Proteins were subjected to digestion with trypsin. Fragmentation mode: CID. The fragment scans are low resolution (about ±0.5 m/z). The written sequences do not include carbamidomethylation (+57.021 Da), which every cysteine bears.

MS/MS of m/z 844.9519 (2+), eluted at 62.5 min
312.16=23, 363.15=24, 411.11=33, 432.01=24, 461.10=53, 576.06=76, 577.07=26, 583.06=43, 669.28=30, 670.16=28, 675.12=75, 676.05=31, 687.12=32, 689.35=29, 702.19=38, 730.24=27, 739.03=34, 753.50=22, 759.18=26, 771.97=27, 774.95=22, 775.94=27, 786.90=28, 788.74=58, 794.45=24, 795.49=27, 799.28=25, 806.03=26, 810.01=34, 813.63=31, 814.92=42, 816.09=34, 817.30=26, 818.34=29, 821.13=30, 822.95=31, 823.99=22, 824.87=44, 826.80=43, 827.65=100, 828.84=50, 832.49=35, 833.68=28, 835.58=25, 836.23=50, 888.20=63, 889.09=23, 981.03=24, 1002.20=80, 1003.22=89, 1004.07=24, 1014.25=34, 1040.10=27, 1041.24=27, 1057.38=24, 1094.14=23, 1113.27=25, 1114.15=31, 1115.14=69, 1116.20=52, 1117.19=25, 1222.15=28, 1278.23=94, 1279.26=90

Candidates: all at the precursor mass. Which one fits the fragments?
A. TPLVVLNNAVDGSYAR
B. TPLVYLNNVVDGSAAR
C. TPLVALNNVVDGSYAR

Answer: B (TPLVYLNNVVDGSAAR).

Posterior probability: 0.99
Identified fragments: 1278.23 (y12); 1279.26 (y12 13C); 1002.20 (y10); 576.06 (y6); 675.12 (y7); 1115.14 (y11); 888.20 (y9); 461.10 (y5); 1116.20 (y11 13C); 1014.25 (b9); 411.11 (b4); 687.12 (b6); 676.05 (y7 13C); 669.28 (b6-H2O); 689.35 (y13++); 577.07 (y6 13C); 835.58 (precursor-H2O++); 1113.27 (b10); 794.45 (y15++); 312.16 (b3); 889.09 (y9 13C)